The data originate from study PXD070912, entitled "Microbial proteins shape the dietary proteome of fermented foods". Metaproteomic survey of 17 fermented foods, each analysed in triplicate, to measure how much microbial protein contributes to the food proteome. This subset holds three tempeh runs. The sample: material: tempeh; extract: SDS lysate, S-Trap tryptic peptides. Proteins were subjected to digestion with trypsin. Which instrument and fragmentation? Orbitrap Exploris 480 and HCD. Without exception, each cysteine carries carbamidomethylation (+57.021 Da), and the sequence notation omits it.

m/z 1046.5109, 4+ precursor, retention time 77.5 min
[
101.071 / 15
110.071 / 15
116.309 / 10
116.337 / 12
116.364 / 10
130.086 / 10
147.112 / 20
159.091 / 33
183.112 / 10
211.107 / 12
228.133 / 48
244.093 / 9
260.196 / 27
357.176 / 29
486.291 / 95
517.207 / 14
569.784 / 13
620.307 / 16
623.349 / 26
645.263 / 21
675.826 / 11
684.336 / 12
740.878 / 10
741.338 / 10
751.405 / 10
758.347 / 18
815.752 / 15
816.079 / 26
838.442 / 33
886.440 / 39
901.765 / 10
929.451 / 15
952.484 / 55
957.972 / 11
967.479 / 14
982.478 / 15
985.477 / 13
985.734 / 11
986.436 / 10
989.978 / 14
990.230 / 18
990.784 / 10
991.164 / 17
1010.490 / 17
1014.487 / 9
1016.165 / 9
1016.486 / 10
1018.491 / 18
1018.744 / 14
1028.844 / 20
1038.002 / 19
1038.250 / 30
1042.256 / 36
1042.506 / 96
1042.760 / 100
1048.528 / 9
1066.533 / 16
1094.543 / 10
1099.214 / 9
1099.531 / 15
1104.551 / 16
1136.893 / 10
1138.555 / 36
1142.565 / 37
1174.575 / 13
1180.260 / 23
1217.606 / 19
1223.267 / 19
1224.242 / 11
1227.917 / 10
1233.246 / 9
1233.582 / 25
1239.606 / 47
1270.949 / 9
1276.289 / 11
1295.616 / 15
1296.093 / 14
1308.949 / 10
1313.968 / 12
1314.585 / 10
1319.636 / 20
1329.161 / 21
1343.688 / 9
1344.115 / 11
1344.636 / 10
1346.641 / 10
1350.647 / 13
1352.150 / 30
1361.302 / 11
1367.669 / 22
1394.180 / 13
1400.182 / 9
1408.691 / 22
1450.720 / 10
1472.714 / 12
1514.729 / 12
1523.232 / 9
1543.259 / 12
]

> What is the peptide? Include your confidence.
1) LNECQLNNLNALEPDHRVESEGGLIQTWNSQHPELK, 0.99

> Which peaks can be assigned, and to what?
precursor-NH3++++ 13C2 = 1042.760, precursor-NH3++++ 13C = 1042.506, y4 = 486.291, y8 = 952.484, b2 = 228.133, y10 = 1239.606, y23+++ = 886.440, y30+++ = 1142.565, precursor-NH3++++ = 1042.256, y9 = 1138.555, imm(W) = 159.091, y7 = 838.442, b24++ = 1352.150, b3 = 357.176, y2 = 260.196, y21+++ 13C = 816.079, y5 = 623.349, b32+++ 13C = 1233.582, y31+++ = 1180.260, b25++ = 1408.691, y11 = 1367.669, b5 = 645.263, y23++ = 1329.161, y27+++ = 1028.844, y1 = 147.112, b6 = 758.347, y18-NH3++ = 1018.491, y29+++ = 1104.551, y10++ = 620.307, y28+++ = 1066.533, y21+++ = 815.752, b23++ = 1295.616, imm(H) = 110.071, imm(Q) = 101.071, b9 = 1099.531, y24+++ = 929.451, b4 = 517.207, y9++ = 569.784, y11-NH3 = 1350.647, y11++ = 684.336, b26++ = 1472.714, b27-NH3++ = 1514.729, b2-NH3 = 211.107, y11-NH3++ = 675.826, y33+++ = 1276.289, b17++ = 1016.486, y6 = 751.405, b24+++ = 901.765, y12++ = 740.878, b8 = 986.436, y1-NH3 = 130.086, b32+++ = 1233.246, b27++ = 1523.232, internal NE = 244.093, b25-NH3++ = 1400.182

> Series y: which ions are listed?
y1, y2, y4, y5, y6, y7, y8, y9, y10, y11, y12, y21, y23, y24, y27, y28, y29, y30, y31 and y33.

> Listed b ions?
b2, b3, b4, b5, b6, b8, b9, b17, b23, b24, b25, b26, b27 and b32.